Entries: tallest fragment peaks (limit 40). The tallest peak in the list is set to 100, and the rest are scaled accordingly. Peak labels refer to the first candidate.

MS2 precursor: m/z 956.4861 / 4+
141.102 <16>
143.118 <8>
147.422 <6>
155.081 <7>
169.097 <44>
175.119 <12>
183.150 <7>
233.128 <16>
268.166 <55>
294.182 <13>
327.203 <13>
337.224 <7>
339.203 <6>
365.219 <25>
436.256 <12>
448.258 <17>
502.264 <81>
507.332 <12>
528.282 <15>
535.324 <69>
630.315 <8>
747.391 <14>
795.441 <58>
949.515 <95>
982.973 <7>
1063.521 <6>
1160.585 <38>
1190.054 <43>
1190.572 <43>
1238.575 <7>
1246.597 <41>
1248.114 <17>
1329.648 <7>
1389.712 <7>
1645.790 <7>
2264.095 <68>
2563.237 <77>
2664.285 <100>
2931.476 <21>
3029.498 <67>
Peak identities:
2264.10,y21
1190.05,y22^2
1246.60,y23^2
2563.24,y24
2664.29,y25
169.10,b2
268.17,b3
365.22,b4
436.26,b5
535.32,b6
795.44,b8
949.52,b10
141.10,a2
337.22,a4
507.33,a6
155.08,internal PG
294.18,internal PVP
327.20,internal GLVG
528.28,internal PAVPY
Sequence: APVPAVPYPGPLTALDSNVM[Oxidation]CAQPTERGLVGVENCLK (85%)
Elemental formula: C167H272N44O52S3; Calculated monoisotopic mass: 3821.9154 Da; Intensity explained: 66%; Cleavages seen: 12 of 36; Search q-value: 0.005; Source protein: Esterase B1-like (LOC113502887, A0A7E5WJF2); Location: 56-92; Organism: Trichoplusia ni; Observed mass: 3821.915 Da

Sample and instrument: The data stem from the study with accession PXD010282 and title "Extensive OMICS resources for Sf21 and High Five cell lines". Organisms in this study: Spodoptera frugiperda and Trichoplusia ni. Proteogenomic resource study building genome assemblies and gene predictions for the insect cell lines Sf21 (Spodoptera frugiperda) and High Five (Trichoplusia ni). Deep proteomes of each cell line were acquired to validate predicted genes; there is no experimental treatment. Conditions of this sample: strain: High Five; material: cells; extract: tryptic peptides, high pH reversed-phase prefractionated; method: MaxQuant Andromeda peak list, HCD FTMS. Proteolytic enzyme: trypsin. Fragment m/z values are singly charged equivalents where a charge could be assigned, and as recorded otherwise.